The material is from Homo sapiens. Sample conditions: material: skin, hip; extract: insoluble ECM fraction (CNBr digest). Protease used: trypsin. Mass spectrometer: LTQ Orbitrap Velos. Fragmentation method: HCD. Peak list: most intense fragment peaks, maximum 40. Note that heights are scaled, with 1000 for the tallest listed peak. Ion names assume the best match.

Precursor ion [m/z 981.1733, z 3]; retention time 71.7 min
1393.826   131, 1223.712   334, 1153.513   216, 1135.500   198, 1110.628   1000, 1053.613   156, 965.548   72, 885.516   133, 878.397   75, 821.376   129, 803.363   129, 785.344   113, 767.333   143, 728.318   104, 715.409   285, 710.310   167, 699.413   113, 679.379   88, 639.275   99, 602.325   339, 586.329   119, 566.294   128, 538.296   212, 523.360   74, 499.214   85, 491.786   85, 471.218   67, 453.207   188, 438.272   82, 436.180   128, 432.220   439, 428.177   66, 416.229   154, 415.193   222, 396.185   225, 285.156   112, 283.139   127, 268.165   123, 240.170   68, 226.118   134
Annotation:
432.220  y4
602.325  y6
715.409  y7
885.516  y9
491.786  y10(2+)
1053.613  y11
1110.628  y12
1223.712  y13
1393.826  y15
428.177  b5
499.214  b6
728.318  b9
785.344  b10
1153.513  b14
415.193  y4-NH3
965.548  y10-NH3
639.275  b8-H2O
710.310  b9-H2O
767.333  b10-H2O
1135.500  b14-H2O
471.218  a6
226.118  internal-PQ
268.165  internal-PGI
283.139  internal-GPQ
396.185  internal-P[Oxidation]GPQ
438.272  internal-PGILG
453.207  internal-P[Oxidation]GPQG
566.294  internal-P[Oxidation]GPQGL
Assignment: GPSGEAGTAGPP[Oxidation]GTP[Oxidation]GPQGLLGAPGILGLP[Oxidation]GSR - 35%
Observed mass: 2940.498 Da